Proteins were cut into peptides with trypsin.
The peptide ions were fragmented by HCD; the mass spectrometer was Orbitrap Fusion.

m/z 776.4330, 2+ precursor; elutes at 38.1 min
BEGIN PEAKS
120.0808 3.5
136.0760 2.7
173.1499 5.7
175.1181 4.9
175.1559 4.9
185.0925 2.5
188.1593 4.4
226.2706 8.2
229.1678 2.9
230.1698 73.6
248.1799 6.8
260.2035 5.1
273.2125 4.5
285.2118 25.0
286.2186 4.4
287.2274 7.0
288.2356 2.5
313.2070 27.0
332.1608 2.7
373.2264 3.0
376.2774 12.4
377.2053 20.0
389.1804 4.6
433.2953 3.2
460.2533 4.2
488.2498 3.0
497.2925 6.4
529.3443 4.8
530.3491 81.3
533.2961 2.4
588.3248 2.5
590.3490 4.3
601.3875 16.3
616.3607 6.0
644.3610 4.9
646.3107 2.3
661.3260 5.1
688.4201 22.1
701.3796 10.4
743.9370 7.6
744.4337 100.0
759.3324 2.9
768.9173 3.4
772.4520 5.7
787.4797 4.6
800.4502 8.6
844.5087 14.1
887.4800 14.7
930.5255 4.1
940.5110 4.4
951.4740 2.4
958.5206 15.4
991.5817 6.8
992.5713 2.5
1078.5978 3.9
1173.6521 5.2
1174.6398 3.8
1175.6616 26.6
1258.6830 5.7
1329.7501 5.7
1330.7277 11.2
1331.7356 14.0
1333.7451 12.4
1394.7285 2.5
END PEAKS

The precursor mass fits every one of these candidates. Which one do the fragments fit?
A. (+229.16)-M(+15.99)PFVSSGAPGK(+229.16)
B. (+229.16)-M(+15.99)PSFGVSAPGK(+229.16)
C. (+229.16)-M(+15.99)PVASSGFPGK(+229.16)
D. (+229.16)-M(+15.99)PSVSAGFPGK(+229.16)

B, i.e. (+229.16)-M(+15.99)PSFGVSAPGK(+229.16).

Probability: 0.99
Annotated peaks: 120.0808 [imm. F] | 230.1698 [whole tag] | 332.1608 [internal-PSF] | 376.2774 [y1] | 377.2053 [b1] | 389.1804 [internal-PSFG] | 433.2953 [y2] | 488.2498 [internal-PSFGV] | 497.2925 [b3-CH4SO] | 530.3491 [y3] | 533.2961 [a3] | 588.3248 [y10++] | 601.3875 [y4] | 644.3610 [b4-CH4SO] | 688.4201 [y5] | 701.3796 [b5-CH4SO] | 744.4337 [precursor-CH4SO++] | 787.4797 [y6] | 800.4502 [b6-CH4SO] | 844.5087 [y7] | 887.4800 [b7-CH4SO] | 951.4740 [b7] | 958.5206 [b8-CH4SO] | 991.5817 [y8] | 1078.5978 [y9] | 1175.6616 [y10]